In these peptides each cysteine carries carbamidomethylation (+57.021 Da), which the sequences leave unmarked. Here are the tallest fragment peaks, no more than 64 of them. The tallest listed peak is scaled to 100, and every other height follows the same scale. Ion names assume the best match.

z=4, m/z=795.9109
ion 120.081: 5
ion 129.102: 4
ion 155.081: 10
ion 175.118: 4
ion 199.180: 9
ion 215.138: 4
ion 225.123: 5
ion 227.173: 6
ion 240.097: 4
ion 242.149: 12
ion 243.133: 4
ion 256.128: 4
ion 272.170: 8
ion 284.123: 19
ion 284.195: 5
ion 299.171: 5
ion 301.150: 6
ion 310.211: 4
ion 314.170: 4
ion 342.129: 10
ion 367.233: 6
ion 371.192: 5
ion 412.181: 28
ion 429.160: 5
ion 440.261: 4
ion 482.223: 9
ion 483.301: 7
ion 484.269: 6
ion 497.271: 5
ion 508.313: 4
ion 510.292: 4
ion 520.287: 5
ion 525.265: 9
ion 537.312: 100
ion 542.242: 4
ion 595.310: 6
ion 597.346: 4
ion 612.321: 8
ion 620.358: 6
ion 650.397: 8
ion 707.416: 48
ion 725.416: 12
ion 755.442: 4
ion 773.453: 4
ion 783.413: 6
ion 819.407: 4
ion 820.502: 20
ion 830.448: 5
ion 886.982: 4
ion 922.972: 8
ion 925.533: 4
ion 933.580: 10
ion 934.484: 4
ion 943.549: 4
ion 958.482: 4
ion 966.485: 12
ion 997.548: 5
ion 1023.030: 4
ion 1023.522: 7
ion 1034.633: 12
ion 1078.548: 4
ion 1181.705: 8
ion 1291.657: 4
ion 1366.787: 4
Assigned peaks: y4 (483.301); y5 +H (620.358); y6 +Y (783.413); y8 +TI (997.548); y10 +FM(ox) (1291.657); y15^2 (922.972); y16^2 +S (966.485); y17^2 +I (1023.030); y21^3 (819.407); b2 +LQ (242.149); b7 (725.416); y1-H2O (129.102); y16-CH4SO^2 (934.484); y18-NH3^2 (1078.548); b2-NH3 (225.123); b5-H2O (537.312); b6-NH3 (595.310); b7-H2O (707.416); PG internal (155.081); TI internal (215.138); EL internal (243.133); PGE internal (284.123); LGI internal (284.195); AEL internal (314.170); PED internal (342.129); EQI internal (371.192); PGEQ internal (412.181); SPED internal (429.160); PGEQI internal (525.265); imm. F (120.081); y17^2 isotope (1023.522)
Proposed peptide: LQAELGIPGEQISPEDIVFM(ox)TIYHHKAK
Confidence in the match: good, 90%
Runners-up: -
Molecular formula: C144H226N36O43S
Matched intensity: 65%
Bond coverage: 10 of 27
Protein match: Isopentenyl-diphosphate delta-isomerase 2 (IDI2, Q9BXS1)
Location: 112-139
Order taken from the database: L1-Q2, A3-I7, P8-Q11, P14-V18, F19-M20, T21-I22, H25-K28

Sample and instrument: The biological material was derived from Homo sapiens. Digestion was done with trypsin. Fragmentation was carried out by HCD.